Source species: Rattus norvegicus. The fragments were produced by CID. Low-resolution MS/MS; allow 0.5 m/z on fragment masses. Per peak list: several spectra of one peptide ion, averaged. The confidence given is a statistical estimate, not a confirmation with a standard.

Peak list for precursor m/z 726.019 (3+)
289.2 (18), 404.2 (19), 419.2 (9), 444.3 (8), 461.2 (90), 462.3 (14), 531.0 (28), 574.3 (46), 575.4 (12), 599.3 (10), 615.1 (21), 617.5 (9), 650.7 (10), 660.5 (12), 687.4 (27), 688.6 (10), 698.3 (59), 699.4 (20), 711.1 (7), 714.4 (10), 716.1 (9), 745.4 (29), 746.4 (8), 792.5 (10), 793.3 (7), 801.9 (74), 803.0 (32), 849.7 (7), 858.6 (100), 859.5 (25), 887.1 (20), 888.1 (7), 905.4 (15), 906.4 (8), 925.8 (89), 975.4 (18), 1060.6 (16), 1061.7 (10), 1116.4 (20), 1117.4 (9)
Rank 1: C[+57.0215]IDPIVC[+57.0215]EEPYLLIGDNR
Assignment confidence: confident, 99%
Molecular formula: C94H150N24O31S2
Theoretical neutral mass: 2175.0340 Da
Bond coverage: 8 of 17
Order taken from the database: C1-I5, C7-E9, P10-L12, N17-R18
Assignments: 289.2: y_2 +NR | 404.2: y_3 +D | 461.2: y_4 +G | 574.3: y_5 +I | 687.4: y_6 +L | 1060.6: y_9 +PYL | 531.0: y_9++ | 599.3: b_5 | 698.3: b_6 +V | 1116.4: b_9 +C[+57.0215]EE | 745.4: b_12++ +PYL | 801.9: b_13++ +L | 858.6: b_14++ +I | 887.1: b_15++ +G | 444.3: y_4-NH3 | 849.7: b_14-H2O++ | 462.3: y_4 iso1 | 575.4: y_5 iso1 | 688.6: y_6 iso1 | 699.4: b_6 iso1 | 1061.7: y_9 iso1 | 1117.4: b_9 iso1